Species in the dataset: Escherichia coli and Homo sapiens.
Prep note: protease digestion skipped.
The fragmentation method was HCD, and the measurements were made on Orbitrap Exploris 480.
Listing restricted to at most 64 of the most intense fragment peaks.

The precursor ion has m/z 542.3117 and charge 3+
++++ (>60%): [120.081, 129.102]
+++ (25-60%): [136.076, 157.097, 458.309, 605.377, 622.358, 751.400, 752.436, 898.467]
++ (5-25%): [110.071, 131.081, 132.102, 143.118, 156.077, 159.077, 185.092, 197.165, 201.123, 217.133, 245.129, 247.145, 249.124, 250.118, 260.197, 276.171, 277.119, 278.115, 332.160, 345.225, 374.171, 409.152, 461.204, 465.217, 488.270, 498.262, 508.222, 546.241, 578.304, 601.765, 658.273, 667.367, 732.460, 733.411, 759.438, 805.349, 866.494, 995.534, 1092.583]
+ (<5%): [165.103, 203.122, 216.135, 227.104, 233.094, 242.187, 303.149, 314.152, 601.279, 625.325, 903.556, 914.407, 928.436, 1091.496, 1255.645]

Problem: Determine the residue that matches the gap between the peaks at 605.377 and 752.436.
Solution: Taking the difference yields 147.059, in agreement with phenylalanine (F), residue mass 147.068.

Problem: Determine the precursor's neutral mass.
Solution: The calculation (m/z − 1.00728) × 3 returns 1623.913 Da.

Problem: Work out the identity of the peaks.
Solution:
- 345.225: y(3)
- 458.309: y(4)
- 605.377: y(5)
- 752.436: y(6)
- 866.494: y(7)
- 995.534: y(8)
- 498.262: y(8)(2+)
- 1092.583: y(9)
- 1255.645: y(10)
- 242.187: b(2)
- 759.438: b(6)
- 120.081: immonium F
- 136.076: immonium Y

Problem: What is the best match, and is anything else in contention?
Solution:
- KIKYPENFFLLRG (almost certain, 99%)
Another precursor seems to contribute: SPFEGGTFKL (2+, m/z 541.78): y(1) 132.102, b(2) 185.092, y(2) 260.197, b(3) 332.160, b(4) 461.204, y(6) 622.358, y(7) 751.400, y(8) 898.467